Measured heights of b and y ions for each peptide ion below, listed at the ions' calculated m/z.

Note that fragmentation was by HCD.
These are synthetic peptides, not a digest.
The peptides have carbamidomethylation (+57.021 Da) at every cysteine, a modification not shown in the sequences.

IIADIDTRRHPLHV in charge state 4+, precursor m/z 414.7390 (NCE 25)
• 118.086=60 "y1"
• 227.175=80 "b2"
• 255.145=50 "y2"
• 339.202=120 "y8+++"
• 449.753=30 "b8++"
• 453.581=40 "y11+++"
• 465.282=20 "y4"
• 477.260=999 "y12+++"
• 508.299=110 "y8++"
• 514.955=370 "y13+++"
• 565.812=30 "y9++"
• 602.341=20 "y5"
• 622.355=70 "y10++"
• 644.860=30 "b11++"
• 679.868=170 "y11++"
• 715.387=220 "y12++"

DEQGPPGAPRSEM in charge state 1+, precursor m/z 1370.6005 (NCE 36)
• 373.135=30 "b3"
• 430.157=120 "b4"
• 522.234=10 "y4"
• 527.210=50 "b5"
• 619.287=290 "y5"
• 624.262=20 "b6"
• 681.284=50 "b7"
• 690.324=100 "y6"
• 747.345=40 "y7"
• 752.321=220 "b8"
• 844.398=30 "y8"
• 941.451=320 "y9"
• 998.472=170 "y10"
• 1005.475=120 "b10"
• 1092.507=40 "b11"
• 1126.531=430 "y11"
• 1221.549=140 "b12"
• 1255.574=999 "y12"

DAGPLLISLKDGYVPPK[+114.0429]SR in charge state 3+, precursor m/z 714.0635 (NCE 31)
• 175.119=20 "y1"
• 187.071=50 "b2"
• 244.093=20 "b3"
• 301.174=50 "y4++"
• 341.146=30 "b4"
• 349.701=529 "y5++"
• 399.235=10 "y6++"
• 454.230=50 "b5"
• 504.289=10 "y3"
• 567.314=70 "b6"
• 601.342=190 "y4"
• 630.838=40 "y10++"
• 680.398=50 "b7"
• 687.380=10 "y11++"
• 698.394=999 "y5"
• 730.896=60 "y12++"
• 767.430=10 "b8"
• 787.438=130 "y13++"
• 797.463=90 "y6"
• 843.981=80 "y14++"
• 880.514=10 "b9"
• 900.523=30 "y15++"
• 949.049=40 "y16++"
• 960.526=20 "y7"
• 977.560=50 "y17++"
• 1017.548=60 "y8"
• 1132.575=60 "y9"
• 1180.657=30 "b12"
• 1260.670=20 "y10"
• 1343.721=50 "b13"
• 1442.789=10 "b14"

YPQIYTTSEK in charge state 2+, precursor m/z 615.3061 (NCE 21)
• 147.113=30 "y1"
• 261.123=160 "b2"
• 363.187=20 "y3"
• 364.677=20 "y6++"
• 389.182=80 "b3"
• 464.235=30 "y4"
• 485.248=180 "y8++"
• 502.266=130 "b4"
• 533.774=999 "y9++"
• 565.283=70 "y5"
• 665.329=30 "b5"
• 728.346=220 "y6"
• 766.377=10 "b6"
• 841.430=130 "y7"
• 969.489=180 "y8"
• 1066.542=40 "y9"
• 1083.499=20 "b9"

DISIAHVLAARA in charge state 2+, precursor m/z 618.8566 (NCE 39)
• 229.118=719 "b2"
• 246.156=90 "y2"
• 316.150=709 "b3"
• 317.193=150 "y3"
• 369.224=480 "y7++"
• 388.230=290 "y4"
• 404.743=190 "y8++"
• 429.234=60 "b4"
• 461.285=40 "y9++"
• 500.271=60 "b5"
• 501.314=989 "y5"
• 504.801=140 "y10++"
• 561.343=20 "y11++"
• 600.383=969 "y6"
• 637.330=100 "b6"
• 736.399=40 "b7"
• 737.442=999 "y7"
• 808.479=979 "y8"
• 849.483=20 "b8"
• 920.520=20 "b9"
• 921.563=180 "y9"
• 1008.595=390 "y10"

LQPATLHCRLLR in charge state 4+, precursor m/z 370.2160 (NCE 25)
• 175.119=50 "y1"
• 242.150=150 "b2"
• 356.875=20 "y8+++"
• 359.213=50 "y5++"
• 380.554=30 "y9+++"
• 412.905=939 "y10+++"
• 427.743=150 "y6++"
• 484.285=130 "y7++"
• 534.808=689 "y8++"
• 570.327=999 "y9++"

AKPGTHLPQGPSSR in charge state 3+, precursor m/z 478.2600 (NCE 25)
• 200.139=120 "b2"
• 353.206=10 "b7++"
• 364.688=90 "y7++"
• 489.759=10 "y9++"
• 503.257=30 "y5"
• 568.794=20 "y11++"
• 592.320=10 "b6"
• 617.320=999 "y12++"
• 705.404=20 "b7"
• 728.369=120 "y7"
• 841.453=10 "y8"